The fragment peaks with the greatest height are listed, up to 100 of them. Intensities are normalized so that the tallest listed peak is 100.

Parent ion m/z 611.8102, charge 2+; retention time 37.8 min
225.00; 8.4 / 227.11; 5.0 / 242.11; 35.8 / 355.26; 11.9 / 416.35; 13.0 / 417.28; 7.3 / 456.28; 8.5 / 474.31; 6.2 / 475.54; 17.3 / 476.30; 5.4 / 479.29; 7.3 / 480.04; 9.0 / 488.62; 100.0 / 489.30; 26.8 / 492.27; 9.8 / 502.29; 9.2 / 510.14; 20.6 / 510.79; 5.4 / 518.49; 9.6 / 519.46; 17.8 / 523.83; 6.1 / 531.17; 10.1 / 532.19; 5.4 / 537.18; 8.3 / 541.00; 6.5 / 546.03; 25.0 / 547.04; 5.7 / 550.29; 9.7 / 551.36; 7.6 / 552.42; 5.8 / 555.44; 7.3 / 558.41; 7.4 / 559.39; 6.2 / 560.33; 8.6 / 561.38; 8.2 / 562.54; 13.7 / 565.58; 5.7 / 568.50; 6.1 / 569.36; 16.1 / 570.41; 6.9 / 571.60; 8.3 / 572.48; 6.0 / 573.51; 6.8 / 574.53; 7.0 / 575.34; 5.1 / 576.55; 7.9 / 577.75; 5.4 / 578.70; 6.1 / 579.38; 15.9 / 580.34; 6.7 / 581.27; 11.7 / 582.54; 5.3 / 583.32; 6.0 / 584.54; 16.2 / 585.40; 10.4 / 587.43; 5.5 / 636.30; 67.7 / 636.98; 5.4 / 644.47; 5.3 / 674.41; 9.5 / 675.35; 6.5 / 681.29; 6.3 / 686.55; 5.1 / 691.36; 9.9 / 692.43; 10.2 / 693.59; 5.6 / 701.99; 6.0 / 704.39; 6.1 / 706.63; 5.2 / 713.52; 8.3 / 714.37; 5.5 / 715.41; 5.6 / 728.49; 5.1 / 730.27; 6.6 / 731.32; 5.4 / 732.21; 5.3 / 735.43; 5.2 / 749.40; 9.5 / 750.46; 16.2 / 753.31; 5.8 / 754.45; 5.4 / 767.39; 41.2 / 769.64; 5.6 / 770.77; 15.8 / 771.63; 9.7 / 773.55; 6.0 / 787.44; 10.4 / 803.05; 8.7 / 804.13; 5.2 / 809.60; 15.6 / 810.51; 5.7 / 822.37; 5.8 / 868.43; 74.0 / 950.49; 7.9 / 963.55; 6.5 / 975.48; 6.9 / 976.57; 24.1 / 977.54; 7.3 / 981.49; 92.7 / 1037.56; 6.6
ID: IQITMGSTESR (prob. 0.99)
Precursor error: +2.9 ppm
Matched intensity: 33%
Bonds covered: 6 of 10
Order not fixed by the main ion series: I1-Q2, T8-R11
Fragment assignments: b2 242.11; b3 355.26; b4 456.28; y4-H2O 474.31; y4 492.27; b5-H2O 569.36; y5 579.38; y5 iso1 580.34; b5 587.43; y6 636.30; b6 644.47; y7 767.39; y8 868.43; y9-H2O 963.55; y9 981.49

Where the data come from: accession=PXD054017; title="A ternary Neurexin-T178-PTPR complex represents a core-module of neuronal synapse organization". Species in the dataset: Mus musculus and Rattus norvegicus. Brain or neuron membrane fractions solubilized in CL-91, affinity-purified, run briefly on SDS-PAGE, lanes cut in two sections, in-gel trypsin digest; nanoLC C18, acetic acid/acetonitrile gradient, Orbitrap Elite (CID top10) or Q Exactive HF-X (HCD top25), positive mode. The sample: material: brain membrane fraction; genotype: NRX3 knockout; treatment: affinity purification with anti-NRX3; method: Orbitrap Elite, CID top10. For digestion, trypsin was used. Spectra were acquired by CID fragmentation. Expect fragment mass errors of up to 0.5 m/z.